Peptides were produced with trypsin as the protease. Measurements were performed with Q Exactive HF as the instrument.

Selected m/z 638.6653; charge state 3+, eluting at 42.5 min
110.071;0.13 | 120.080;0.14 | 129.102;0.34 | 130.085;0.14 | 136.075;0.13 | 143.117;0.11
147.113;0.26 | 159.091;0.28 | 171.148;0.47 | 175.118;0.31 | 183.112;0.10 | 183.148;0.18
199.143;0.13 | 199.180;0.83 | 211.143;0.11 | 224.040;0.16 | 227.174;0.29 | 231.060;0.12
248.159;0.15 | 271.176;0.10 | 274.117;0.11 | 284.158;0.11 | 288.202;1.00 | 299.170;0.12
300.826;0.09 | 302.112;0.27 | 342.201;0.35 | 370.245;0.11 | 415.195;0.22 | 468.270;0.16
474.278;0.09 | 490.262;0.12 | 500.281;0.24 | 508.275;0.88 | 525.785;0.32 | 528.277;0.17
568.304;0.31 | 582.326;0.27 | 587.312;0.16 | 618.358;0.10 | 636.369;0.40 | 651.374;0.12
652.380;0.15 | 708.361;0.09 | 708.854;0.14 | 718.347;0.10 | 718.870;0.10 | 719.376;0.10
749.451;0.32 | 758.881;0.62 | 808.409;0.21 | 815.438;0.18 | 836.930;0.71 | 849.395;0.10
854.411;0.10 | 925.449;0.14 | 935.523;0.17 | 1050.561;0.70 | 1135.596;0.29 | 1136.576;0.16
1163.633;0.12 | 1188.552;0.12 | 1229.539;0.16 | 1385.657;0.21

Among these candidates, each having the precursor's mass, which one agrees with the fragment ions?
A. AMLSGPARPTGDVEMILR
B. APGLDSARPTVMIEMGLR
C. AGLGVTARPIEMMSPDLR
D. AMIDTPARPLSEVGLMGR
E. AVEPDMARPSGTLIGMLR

It is C, AGLGVTARPIEMMSPDLR.

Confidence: 90%
Annotated peaks: 175.118 y1; 271.176 y2-NH3; 288.202 y2; 299.170 b4; 500.281 y4; 587.312 y5; 708.361 y12++; 718.347 y6; 758.881 y13++; 808.409 y14++; 836.930 y15++; 849.395 y7; 1188.552 y10